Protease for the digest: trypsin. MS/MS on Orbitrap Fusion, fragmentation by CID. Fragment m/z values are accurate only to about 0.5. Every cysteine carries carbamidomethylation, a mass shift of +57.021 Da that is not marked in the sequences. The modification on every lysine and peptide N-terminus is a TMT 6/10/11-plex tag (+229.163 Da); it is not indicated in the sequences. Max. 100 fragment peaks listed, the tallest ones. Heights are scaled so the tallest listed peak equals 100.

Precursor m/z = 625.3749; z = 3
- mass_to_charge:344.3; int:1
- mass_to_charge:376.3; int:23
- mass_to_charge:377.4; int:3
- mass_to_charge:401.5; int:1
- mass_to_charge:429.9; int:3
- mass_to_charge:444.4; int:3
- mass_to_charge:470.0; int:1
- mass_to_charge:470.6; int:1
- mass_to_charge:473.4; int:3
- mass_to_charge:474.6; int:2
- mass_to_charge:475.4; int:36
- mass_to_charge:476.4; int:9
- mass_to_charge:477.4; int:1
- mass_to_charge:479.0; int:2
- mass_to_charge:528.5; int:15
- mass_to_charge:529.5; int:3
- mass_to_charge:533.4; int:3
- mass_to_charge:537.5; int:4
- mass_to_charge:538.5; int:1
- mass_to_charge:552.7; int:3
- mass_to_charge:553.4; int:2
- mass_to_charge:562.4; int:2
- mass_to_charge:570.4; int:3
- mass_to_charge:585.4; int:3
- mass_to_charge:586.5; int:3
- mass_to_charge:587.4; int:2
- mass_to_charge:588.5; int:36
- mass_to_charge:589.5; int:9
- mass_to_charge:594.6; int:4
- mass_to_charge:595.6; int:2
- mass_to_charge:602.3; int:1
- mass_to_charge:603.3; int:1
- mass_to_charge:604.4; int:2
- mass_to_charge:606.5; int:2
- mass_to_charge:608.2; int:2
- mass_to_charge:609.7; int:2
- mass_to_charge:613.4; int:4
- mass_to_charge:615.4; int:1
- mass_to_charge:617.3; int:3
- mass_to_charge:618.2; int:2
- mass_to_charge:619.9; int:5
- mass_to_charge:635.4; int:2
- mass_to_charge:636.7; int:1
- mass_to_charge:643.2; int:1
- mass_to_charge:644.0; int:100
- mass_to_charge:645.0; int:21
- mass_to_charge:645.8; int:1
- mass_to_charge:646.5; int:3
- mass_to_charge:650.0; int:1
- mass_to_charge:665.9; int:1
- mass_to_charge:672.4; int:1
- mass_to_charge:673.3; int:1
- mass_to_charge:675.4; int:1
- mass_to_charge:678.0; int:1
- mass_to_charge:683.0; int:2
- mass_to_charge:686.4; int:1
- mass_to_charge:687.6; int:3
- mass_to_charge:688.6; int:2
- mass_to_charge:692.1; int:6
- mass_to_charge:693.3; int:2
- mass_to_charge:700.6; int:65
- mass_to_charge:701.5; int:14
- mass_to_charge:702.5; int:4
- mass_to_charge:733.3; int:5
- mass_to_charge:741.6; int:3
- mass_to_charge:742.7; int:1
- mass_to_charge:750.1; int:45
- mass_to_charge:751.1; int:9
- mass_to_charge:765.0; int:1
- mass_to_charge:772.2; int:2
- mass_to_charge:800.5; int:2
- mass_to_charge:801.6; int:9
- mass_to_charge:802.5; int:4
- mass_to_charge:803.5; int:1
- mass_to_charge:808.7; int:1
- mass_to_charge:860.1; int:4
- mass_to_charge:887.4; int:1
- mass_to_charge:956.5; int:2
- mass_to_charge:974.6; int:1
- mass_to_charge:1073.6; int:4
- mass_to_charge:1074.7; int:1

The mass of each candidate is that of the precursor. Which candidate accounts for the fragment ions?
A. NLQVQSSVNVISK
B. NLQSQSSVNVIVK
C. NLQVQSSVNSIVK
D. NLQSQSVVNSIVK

NLQSQSSVNVIVK, listed as B. The b and y ion matches total 7 for A, 16 for B, 9 for C and 14 for D.

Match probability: 99%
Ions assigned: 376.3 y1; 377.4 y1 iso1; 444.4 b6^2+; 475.4 y2; 476.4 y2 iso1; 528.5 b8-H2O^2+; 537.5 b8^2+; 570.4 y3-H2O; 585.4 b3; 588.5 y3; 589.5 y3 iso1; 644.0 b10^2+; 687.6 y4; 700.6 b11^2+; 750.1 b12^2+; 800.5 b5; 801.6 y5; 802.5 y5 iso1; 1073.6 b8